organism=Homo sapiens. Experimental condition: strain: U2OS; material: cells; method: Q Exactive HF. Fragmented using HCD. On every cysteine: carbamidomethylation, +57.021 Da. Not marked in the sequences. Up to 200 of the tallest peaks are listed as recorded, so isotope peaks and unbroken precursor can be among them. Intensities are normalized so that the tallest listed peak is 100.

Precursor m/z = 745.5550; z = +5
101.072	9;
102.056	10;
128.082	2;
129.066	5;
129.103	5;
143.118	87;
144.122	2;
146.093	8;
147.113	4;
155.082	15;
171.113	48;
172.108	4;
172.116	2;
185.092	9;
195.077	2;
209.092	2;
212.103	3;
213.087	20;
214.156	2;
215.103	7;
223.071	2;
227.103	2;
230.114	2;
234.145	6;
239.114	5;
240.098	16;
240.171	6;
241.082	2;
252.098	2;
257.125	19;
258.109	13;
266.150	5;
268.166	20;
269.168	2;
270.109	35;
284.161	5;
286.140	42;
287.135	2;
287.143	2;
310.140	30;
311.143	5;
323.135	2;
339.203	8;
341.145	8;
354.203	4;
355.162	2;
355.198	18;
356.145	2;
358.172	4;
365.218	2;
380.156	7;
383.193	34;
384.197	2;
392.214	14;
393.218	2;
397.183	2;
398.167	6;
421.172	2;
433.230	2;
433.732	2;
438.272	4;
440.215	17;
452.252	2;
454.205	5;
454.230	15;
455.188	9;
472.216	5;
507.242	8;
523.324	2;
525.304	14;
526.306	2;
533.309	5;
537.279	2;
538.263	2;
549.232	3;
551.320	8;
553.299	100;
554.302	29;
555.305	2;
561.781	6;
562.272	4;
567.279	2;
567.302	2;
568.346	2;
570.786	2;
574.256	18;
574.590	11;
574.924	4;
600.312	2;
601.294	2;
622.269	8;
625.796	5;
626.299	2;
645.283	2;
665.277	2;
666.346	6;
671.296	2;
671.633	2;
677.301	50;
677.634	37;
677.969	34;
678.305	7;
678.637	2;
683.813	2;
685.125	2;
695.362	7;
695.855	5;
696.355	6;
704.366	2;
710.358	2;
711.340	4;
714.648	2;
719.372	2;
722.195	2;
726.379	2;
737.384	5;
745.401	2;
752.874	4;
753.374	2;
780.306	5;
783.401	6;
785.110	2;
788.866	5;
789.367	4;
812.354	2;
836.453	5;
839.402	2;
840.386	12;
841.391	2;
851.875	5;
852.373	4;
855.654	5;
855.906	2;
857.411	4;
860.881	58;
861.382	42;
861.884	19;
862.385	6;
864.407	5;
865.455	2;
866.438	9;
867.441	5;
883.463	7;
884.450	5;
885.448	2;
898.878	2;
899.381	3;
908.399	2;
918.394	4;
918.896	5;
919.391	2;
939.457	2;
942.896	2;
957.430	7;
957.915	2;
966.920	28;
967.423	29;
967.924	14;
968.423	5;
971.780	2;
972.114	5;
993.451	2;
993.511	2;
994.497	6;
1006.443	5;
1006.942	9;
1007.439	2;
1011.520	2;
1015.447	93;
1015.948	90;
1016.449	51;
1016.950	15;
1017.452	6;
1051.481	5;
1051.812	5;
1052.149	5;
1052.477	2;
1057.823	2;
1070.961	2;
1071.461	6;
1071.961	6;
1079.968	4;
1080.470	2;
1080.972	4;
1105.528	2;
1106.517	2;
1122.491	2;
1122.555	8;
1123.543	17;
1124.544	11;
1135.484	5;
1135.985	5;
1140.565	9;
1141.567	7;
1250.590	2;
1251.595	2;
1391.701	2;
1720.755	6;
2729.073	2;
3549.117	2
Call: CPSKAVDPGLPSVKQEPPDPEEDKEENKDDSASK isolated at M+1
ID confidence: 0.80
Could also be: CPSKAVDPGLPSVKQ[Deamidated]EPPDPEEDKEENKDDSASK 0.10
Species: Homo sapiens | Observed mass: 3722.739 Da (M+1 peak)
Labelled peaks (first sequence): 147.113 = y1, 234.145 = y2, 392.214 = y4, 507.242 = y5, 622.269 = y6, 864.407 = y8, 993.451 = y9, 1122.491 = y10, 1250.590 = y11, 625.796 = y11^2, 812.354 = y14^2, 1720.755 = y15, 860.881 = y15^2, 574.256 = y15^3, 918.394 = y16^2, 966.920 = y17^2, 1015.447 = y18^2, 677.301 = y18^3, 1079.968 = y19^2, 1122.555 = b11, 561.781 = b11^2, 129.103 = y1-H2O, 851.875 = y15-H2O^2, 957.915 = y17-H2O^2, 1006.443 = y18-H2O^2, 1006.942 = y18-NH3^2, 1070.961 = y19-H2O^2, 1071.461 = y19-NH3^2, 1135.484 = y20-NH3^2, 1105.528 = b11-NH3, 266.150 = int(PSV-H2O), 268.166 = int(PGL), 270.109 = int(DPG), 284.161 = int(PSV), 286.140 = int(AVD), 310.140 = int(PPD), 355.162 = int(QEP), 355.198 = int(GLPS), 356.145 = int(PEE), 358.172 = int(NKD), 365.218 = int(PGLP), 383.193 = int(AVDP), 452.252 = int(PGLPS), 551.320 = int(PGLPSV), 665.277 = int(PPDPEE), 101.072 = immonium Q, 102.056 = immonium E, 269.168 = int(PGL) isotope, 287.143 = int(AVD) isotope, 311.143 = int(PPD) isotope, 384.197 = int(AVDP) isotope, 393.218 = y4 isotope, 574.590 = y15^3 isotope, 574.924 = y15^3 2nd isotope, 626.299 = y11^2 isotope, 677.634 = y18^3 isotope, 677.969 = y18^3 2nd isotope, 678.305 = y18^3 3rd isotope, 852.373 = y15-H2O^2 isotope, 861.382 = y15^2 isotope, 861.884 = y15^2 2nd isotope, 862.385 = y15^2 3rd isotope, 918.896 = y16^2 isotope, 919.391 = y16^2 2nd isotope, 967.423 = y17^2 isotope, 967.924 = y17^2 2nd isotope, 968.423 = y17^2 3rd isotope, 1007.439 = y18-NH3^2 isotope, 1015.948 = y18^2 isotope, 1016.449 = y18^2 2nd isotope, 1016.950 = y18^2 3rd isotope, 1071.961 = y19-NH3^2 isotope, 1080.470 = y19^2 isotope, 1080.972 = y19^2 2nd isotope, 1135.985 = y20-NH3^2 isotope, 1251.595 = y11 isotope